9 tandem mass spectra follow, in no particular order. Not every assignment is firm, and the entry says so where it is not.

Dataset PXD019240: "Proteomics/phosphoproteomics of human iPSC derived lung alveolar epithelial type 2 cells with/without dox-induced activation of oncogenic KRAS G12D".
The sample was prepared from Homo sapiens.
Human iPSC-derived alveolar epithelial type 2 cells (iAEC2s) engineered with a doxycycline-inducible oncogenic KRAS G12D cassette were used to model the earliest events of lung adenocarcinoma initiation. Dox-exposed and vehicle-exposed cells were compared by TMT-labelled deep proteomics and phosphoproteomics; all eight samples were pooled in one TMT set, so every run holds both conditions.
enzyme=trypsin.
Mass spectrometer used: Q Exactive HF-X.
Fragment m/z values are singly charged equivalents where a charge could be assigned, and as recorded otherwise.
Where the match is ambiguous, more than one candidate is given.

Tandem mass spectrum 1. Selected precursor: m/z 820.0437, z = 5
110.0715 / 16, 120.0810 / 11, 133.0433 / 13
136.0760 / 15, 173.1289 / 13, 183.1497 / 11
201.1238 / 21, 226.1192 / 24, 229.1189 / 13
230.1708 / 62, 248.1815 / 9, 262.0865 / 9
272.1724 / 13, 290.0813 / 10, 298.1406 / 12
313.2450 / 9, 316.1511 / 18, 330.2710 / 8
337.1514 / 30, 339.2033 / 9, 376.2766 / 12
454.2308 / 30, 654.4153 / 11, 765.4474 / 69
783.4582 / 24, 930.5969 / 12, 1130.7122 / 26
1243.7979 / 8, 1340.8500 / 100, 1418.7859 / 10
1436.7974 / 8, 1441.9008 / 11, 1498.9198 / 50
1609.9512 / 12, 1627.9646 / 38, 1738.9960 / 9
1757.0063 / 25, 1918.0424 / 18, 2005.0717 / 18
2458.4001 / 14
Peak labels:
mz,ion
1340.8500,y10
765.4474,b5-H2O
230.1708,whole tag
1498.9198,y12
1627.9646,y13
454.2308,internal PQLD
337.1514,b3-H2O
1130.7122,y8
1757.0063,y14
226.1192,internal PQ
783.4582,b5
201.1238,internal LS
316.1511,internal DLS
173.1289,internal LS-CO
229.1189,internal LD
272.1724,y2
133.0433,imm C(cam)
298.1406,internal DLS-H2O
930.5969,y6
1609.9512,y13-H2O
1441.9008,y11
654.4153,internal PQAK[+229.1629]
1418.7859,b11-H2O
290.0813,internal C[+57.0215]E
1738.9960,y14-H2O
339.2033,internal PQL
262.0865,internal C[+57.0215]E-CO
1436.7974,b11
1243.7979,y9
Leading candidate: EPQAK[+229.1629]PQLDLSIDSLDLSC[+57.0215]EEGTPLSITSK[+229.1629]LPR
Match confidence: probable, 90%
Precursor error: +0.1 ppm
Matched intensity: 83%
Source protein: Nuclear mitotic apparatus protein 1 (NUMA1, Q14980)

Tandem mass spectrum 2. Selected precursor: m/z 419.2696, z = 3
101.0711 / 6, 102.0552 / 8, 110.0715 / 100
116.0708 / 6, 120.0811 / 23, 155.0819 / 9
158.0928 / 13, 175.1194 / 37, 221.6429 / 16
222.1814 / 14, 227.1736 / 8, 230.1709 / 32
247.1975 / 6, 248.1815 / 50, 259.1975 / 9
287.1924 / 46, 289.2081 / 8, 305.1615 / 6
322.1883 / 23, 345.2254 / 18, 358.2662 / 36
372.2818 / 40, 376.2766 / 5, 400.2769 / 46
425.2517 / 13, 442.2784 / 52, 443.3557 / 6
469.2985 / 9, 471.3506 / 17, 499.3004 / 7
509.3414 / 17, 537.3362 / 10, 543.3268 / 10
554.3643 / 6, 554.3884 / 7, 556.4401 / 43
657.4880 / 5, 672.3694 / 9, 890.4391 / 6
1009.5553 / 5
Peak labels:
mz,ion
442.2784,y4
556.4401,a3
175.1194,y1
230.1709,whole tag
345.2254,y3
471.3506,b2
221.6429,y4^2
158.0928,y1-NH3
425.2517,y4-NH3
543.3268,y5
672.3694,y6
227.1736,b2-H2O^2
102.0552,imm E
443.3557,a2
Leading candidate: K[+229.1629]IIETPGIR
Match confidence: uncertain, 50%
Other contenders: [+229.1629]-KIIETPGIR (uncertain, 45%)
Source protein: Leucine-rich PPR motif-containing protein, mitochondrial (LRPPRC, P42704)

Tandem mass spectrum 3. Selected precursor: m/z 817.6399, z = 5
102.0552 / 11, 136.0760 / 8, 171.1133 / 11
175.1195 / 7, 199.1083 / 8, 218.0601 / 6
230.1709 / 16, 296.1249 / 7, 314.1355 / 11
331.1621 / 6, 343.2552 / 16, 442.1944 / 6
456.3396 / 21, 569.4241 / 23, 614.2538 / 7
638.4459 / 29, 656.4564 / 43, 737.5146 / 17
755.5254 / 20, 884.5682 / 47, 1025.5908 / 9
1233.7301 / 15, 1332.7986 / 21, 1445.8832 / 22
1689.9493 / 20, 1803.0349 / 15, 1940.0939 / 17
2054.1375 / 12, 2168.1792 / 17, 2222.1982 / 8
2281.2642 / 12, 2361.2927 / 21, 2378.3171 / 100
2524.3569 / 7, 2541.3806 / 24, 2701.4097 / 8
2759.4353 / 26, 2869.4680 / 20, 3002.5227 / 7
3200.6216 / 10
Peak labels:
mz,ion
2378.3171,y15
884.5682,b6
656.4564,b4
638.4459,b4-H2O
2541.3806,y16
569.4241,b3
2361.2927,y15-NH3
456.3396,b2
755.5254,b5
2869.4680,y19-NH3
1689.9493,y9
737.5146,b5-H2O
2168.1792,y13
1940.0939,y11
230.1709,whole tag
343.2552,b1
1803.0349,y10
2054.1375,y12
2281.2642,y14
102.0552,imm E
314.1355,internal PTD
171.1133,internal PT-CO
1025.5908,y6
199.1083,internal PT
2701.4097,y17
136.0760,imm Y
2524.3569,y16-NH3
296.1249,internal PTD-H2O
175.1195,y1
442.1944,internal PTDQ
218.0601,internal GC[+57.0215]
Leading candidate: [+229.1629]-ILLSVEPTDQGC[+57.0215]YPLNNHLFC[+57.0215]K[+229.1629]PC[+57.0215]HVK[+229.1629]R isolated at M+1
Match confidence: secure, 98%
Matched intensity: 83%
Source protein: Filamin-binding LIM protein 1 (FBLIM1, Q8WUP2)

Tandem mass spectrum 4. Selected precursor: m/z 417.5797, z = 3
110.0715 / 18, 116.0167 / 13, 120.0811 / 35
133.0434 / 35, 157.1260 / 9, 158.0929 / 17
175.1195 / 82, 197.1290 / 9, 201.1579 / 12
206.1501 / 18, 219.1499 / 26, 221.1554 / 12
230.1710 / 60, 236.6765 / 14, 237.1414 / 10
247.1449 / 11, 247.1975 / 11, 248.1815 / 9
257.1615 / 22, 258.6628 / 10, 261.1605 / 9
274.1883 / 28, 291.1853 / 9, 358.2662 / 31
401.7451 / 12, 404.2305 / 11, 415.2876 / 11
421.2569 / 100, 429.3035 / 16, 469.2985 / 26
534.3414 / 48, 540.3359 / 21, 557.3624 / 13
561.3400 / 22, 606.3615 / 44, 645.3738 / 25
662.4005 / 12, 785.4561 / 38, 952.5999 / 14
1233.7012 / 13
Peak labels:
mz,ion
421.2569,y3
175.1195,y1
230.1710,whole tag
534.3414,y4
120.0811,imm F
133.0434,imm C(cam)
358.2662,b1
274.1883,y2
219.1499,internal FV-CO
645.3738,y5-NH3
561.3400,a3
257.1615,y2-NH3
206.1501,b2-H2O^2
158.0929,y1-NH3
429.3035,b2
662.4005,y5
404.2305,y3-NH3
247.1449,internal FV
261.1605,internal IF
Leading candidate: [+229.1629]-KAC[+57.0215]QIFVR
Match confidence: probable, 85%
Other contenders: K[+229.1629]AC[+57.0215]QIFVR (outside chance, 10%)
Precursor error: +0.4 ppm
Matched intensity: 65%
Source protein: Heterogeneous nuclear ribonucleoprotein M (HNRNPM, P52272)

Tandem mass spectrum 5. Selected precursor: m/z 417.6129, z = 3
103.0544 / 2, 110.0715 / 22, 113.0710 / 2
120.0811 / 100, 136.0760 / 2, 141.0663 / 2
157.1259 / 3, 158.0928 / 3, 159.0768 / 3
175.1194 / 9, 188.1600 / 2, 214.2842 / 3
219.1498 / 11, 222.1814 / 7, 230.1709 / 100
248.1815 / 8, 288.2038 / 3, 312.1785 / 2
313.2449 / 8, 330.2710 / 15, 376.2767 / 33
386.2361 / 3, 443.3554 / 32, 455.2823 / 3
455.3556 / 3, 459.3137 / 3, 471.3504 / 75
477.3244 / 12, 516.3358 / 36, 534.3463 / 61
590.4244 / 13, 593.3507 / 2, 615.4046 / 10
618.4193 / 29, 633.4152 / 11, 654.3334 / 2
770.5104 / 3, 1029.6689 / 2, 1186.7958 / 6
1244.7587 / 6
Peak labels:
mz,ion
230.1709,whole tag
120.0811,imm F
471.3504,b2
534.3463,y3
516.3358,y3-H2O
376.2767,y1
443.3554,a2
618.4193,b3
330.2710,a1
590.4244,a3
477.3244,y2
633.4152,y4
615.4046,y4-H2O
159.0768,internal GT
459.3137,y2-H2O
141.0663,internal GT-H2O
Leading candidate: K[+229.1629]IFVGTK[+229.1629]
Match confidence: favoured, 80%
Other contenders: anything else (outside chance, 20%)

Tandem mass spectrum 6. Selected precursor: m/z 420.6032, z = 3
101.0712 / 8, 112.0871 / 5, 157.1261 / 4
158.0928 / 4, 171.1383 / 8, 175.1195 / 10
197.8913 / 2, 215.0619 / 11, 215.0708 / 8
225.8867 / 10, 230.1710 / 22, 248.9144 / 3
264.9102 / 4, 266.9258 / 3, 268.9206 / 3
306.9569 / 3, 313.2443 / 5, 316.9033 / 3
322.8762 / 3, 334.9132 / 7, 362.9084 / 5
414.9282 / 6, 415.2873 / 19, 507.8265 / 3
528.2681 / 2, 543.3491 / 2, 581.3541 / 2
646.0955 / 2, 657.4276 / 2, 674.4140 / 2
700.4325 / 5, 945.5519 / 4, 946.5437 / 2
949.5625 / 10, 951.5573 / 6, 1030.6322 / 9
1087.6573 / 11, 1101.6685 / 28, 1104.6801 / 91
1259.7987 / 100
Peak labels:
mz,ion
1259.7987,parent
230.1710,whole tag
415.2873,b2
175.1195,y1
101.0712,imm Q
414.9282,parent-NH3^3
700.4325,y5-NH3
112.0871,imm R-NH3
158.0928,y1-NH3
507.8265,b6^2
543.3491,b3
Leading candidate: GK[+229.1629]QGGK[+229.1629]AR
Match confidence: favoured, 75%
Other contenders: anything else (outside chance, 25%)

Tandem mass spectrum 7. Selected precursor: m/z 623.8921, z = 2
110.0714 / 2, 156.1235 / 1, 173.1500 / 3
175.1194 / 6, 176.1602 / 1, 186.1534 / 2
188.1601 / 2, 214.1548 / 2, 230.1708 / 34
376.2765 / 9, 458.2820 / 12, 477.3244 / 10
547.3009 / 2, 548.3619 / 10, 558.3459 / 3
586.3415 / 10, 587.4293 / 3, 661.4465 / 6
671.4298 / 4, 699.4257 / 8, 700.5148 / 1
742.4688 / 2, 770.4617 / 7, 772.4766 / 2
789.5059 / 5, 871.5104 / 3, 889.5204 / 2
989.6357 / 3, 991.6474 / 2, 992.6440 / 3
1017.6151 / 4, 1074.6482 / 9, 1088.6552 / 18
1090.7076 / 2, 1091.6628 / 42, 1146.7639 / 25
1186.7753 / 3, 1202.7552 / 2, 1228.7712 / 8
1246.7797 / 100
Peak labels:
mz,ion
1246.7797,parent
230.1708,whole tag
376.2765,y1
671.4298,b4
871.5104,b6
558.3459,y3-H2O
889.5204,y6
742.4688,b5
Leading candidate: K[+229.1629]ALEAEK[+229.1629]
Match confidence: outside chance, 35%
Other contenders: [+229.1629]-KALEAEK[+229.1629] (outside chance, 25%); [+229.1629]-PIASTATK[+229.1629] (outside chance, 5%); anything else (outside chance, 35%)

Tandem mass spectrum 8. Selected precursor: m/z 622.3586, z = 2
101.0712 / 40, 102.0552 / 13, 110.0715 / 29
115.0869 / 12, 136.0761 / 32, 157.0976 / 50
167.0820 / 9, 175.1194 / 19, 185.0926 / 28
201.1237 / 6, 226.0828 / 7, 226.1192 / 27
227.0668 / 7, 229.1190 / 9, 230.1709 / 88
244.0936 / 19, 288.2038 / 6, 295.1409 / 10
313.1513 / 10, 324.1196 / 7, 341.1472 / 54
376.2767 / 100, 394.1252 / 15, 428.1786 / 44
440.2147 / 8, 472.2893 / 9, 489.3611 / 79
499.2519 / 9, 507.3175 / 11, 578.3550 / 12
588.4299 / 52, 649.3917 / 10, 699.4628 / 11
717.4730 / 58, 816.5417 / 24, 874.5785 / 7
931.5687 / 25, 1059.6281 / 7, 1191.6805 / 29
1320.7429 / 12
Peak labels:
mz,ion
376.2767,y1
230.1709,whole tag
489.3611,y2
717.4730,y4
341.1472,internal PQD
588.4299,y3
157.0976,a2
428.1786,b4
101.0712,imm Q
185.0926,b2
226.1192,internal PQ
931.5687,y6
816.5417,y5
244.0936,internal QD
102.0552,imm E
699.4628,y4-H2O
313.1513,b3
295.1409,b3-H2O
167.0820,b2-H2O
229.1190,internal VE
440.2147,internal PQDV
1059.6281,y7
201.1237,internal VE-CO
Leading candidate: SPQDVEVLK[+229.1629]
Match confidence: secure, 99%
Precursor error: +0.3 ppm
Matched intensity: 77%
Source protein: A-kinase anchor protein 9 (AKAP9, Q99996)

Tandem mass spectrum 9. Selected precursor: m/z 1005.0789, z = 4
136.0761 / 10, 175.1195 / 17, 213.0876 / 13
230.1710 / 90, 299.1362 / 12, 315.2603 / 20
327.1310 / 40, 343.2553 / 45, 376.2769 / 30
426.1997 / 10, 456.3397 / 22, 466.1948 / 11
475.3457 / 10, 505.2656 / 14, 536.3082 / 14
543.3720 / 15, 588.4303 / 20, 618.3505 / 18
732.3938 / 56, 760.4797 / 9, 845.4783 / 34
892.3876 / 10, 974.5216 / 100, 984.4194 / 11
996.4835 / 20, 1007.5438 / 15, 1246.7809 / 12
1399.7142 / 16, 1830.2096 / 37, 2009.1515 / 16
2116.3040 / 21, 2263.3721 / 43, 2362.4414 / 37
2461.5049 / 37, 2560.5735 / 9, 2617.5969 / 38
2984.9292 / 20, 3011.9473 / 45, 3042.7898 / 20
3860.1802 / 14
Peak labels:
mz,ion
974.5216,b7
230.1710,whole tag
732.3938,b5
2263.3721,y14
327.1310,internal PDN
2617.5969,y18
1830.2096,y10
2461.5049,y16
2362.4414,y15
845.4783,b6
376.2769,y1
2116.3040,y13
588.4303,y3
3042.7898,y22
618.3505,b4
1399.7142,b11
505.2656,b3
213.0876,internal PD
1246.7809,y7
426.1997,internal PDNV
475.3457,y2
760.4797,y5
2560.5735,y17
Leading candidate: [+229.1629]-GMSLNLEPDNVGVVVFGNDK[+229.1629]LIK[+229.1629]EGDIVK[+229.1629] isolated at M+1
Match confidence: secure, 99%
Matched intensity: 69%
Source protein: ATP synthase F(1) complex subunit alpha, mitochondrial (ATP5F1A, P25705)